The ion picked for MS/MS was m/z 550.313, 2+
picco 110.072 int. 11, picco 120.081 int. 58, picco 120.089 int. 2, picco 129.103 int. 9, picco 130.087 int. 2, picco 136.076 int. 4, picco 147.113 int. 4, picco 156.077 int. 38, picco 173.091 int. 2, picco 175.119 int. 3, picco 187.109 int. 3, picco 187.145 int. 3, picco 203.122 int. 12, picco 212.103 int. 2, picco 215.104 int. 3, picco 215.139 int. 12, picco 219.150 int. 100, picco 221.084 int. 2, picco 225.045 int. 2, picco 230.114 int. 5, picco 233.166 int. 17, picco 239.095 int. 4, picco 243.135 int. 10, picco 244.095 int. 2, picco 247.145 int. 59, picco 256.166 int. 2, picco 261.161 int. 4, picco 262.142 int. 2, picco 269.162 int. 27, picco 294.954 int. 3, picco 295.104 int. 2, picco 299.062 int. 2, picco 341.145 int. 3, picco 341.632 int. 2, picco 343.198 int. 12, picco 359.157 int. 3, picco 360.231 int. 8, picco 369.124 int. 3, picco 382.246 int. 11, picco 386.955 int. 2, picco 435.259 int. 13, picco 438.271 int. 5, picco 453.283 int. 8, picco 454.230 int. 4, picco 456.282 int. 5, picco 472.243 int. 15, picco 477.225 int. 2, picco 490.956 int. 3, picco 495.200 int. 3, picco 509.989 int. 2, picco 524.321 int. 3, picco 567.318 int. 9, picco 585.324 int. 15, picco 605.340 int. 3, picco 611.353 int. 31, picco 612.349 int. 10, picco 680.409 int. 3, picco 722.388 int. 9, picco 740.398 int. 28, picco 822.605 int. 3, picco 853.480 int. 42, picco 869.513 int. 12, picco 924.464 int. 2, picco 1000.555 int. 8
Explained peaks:
mz,ion
110.072,imm(H)
120.081,imm(F)
156.077,y1
212.103,internal-SAA-H2O
215.139,internal-LE-CO
219.150,a2
230.114,internal-SAA
233.166,internal-FL-CO
243.135,internal-LE
247.145,b2
256.166,internal-AAL
261.161,internal-FL
269.162,y2
343.198,internal-SAAL
359.157,internal-ESAA
360.231,b3
382.246,y3
453.283,y4
524.321,y5
611.353,y6
722.388,y7-H2O
740.398,y7
853.480,y8
1000.555,y9
Candidates: {"VFLESAALIH": "99%"}
Mods: none
Formula: C52H82N12O14
Calculated monoisotopic mass: 1098.6073 Da
Share of listed intensity explained: 73%
Protein: Zinc finger protein 264 (ZNF264, O43296)
Protein's organism: Homo sapiens
Precursor neutral mass: 1098.611 Da
Residues the ladder does not order: none

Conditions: Sampled organism(s): Homo sapiens. Method used for fragmentation: HCD.